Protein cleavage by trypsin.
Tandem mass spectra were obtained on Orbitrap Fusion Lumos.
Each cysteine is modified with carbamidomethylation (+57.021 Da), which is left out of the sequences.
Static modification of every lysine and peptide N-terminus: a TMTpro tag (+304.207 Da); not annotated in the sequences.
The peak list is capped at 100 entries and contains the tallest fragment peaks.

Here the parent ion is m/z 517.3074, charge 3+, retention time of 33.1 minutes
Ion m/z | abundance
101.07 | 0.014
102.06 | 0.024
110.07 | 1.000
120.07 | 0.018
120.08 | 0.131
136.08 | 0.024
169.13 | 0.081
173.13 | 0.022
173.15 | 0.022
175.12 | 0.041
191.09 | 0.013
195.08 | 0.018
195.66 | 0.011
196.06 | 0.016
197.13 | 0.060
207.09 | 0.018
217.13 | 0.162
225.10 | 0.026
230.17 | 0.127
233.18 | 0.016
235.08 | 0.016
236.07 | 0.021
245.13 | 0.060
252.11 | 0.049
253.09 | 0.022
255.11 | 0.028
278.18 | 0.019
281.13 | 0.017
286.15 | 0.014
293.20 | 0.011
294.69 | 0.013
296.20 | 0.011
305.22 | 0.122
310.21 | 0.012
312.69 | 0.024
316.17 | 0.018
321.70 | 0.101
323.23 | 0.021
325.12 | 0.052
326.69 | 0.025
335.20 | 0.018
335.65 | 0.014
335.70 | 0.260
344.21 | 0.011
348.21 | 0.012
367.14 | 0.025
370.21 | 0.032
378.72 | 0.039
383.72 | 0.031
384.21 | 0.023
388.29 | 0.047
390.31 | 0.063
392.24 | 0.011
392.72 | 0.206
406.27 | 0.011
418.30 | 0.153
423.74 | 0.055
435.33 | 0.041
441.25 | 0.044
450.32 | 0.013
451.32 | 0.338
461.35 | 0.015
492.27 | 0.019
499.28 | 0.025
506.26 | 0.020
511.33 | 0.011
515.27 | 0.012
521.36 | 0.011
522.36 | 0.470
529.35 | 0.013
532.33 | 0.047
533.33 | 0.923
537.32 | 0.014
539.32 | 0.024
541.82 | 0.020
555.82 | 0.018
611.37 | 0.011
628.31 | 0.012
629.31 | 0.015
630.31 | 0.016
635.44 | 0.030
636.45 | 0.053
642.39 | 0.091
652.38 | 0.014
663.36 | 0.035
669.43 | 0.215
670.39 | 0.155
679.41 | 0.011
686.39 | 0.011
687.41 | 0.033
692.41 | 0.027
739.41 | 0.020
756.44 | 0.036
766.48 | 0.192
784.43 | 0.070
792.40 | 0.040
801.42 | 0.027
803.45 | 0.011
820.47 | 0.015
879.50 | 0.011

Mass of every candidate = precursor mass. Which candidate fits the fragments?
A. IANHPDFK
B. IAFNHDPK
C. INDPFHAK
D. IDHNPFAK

Best fit: D
A count of matched b and y ions gives 2 for A, 2 for B, 3 for C and 11 for D.

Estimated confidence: secure
Fragment ions:
* 451.32 = y1+
* 522.36 = y2+
* 669.43 = y3+
* 766.48 = y4+
* 418.30 = b1+
* 533.33 = b2+
* 670.39 = b3+
* 335.70 = b3++
* 784.43 = b4+
* 392.72 = b4++
* 441.25 = b5++
* 652.38 = b3-H2O+
* 326.69 = b3-H2O++
* 383.72 = b4-H2O++
* 384.21 = b4-NH3++
* 506.26 = b6-NH3++
* 390.31 = a1+
* 642.39 = a3+
* 756.44 = a4+
* 217.13 = internal PF-CO
* 225.10 = internal DH-CO
* 245.13 = internal PF
* 252.11 = internal HN
* 253.09 = internal DH
* 316.17 = internal PFA
* 367.14 = internal DHN
* 110.07 = immonium H
* 120.08 = immonium F
* 305.22 = cleaved tag